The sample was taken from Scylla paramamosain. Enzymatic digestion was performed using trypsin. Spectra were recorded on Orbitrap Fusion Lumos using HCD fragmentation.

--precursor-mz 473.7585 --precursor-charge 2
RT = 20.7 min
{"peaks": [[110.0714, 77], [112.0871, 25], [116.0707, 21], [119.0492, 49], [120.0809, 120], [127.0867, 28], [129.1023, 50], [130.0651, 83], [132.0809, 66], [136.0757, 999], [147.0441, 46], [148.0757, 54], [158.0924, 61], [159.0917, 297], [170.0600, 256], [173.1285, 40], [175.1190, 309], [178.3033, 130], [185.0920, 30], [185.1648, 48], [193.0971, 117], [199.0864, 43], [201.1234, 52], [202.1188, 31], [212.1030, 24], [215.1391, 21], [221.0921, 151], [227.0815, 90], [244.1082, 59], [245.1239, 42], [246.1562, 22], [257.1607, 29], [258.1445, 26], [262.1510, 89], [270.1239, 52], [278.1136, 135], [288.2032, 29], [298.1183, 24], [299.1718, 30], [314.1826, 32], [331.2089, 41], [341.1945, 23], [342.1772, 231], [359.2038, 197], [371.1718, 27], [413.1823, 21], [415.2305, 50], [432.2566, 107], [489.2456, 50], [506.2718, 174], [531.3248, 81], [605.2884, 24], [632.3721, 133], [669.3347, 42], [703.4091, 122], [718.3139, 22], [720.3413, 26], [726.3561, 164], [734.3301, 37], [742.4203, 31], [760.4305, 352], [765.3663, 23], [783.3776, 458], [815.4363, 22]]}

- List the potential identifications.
  WGATVTGVR
Assignment confidence: 0.99

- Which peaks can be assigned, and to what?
  - 112.0871: R-NH3 immonium
- 158.0924: y1-NH3
- 159.0917: W immonium
- 175.1190: y1
- 244.1082: b2
- 257.1607: y2-NH3
- 258.1445: int. VTG
- 314.1826: y3-NH3
- 331.2089: y3
- 415.2305: y4-NH3
- 432.2566: y4
- 531.3248: y5
- 632.3721: y6
- 703.4091: y7
- 742.4203: y8-H2O
- 760.4305: y8

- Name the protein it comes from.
  Formimidoyltransferase-cyclodeaminase (O3P69_009596, A0AAW0SUM1), residues 171 to 179.

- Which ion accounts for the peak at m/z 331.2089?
  m/z 331.2089 corresponds to y3, i.e. the last 3 residues (GVR), charge 1+.

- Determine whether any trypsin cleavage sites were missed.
  Count: 0.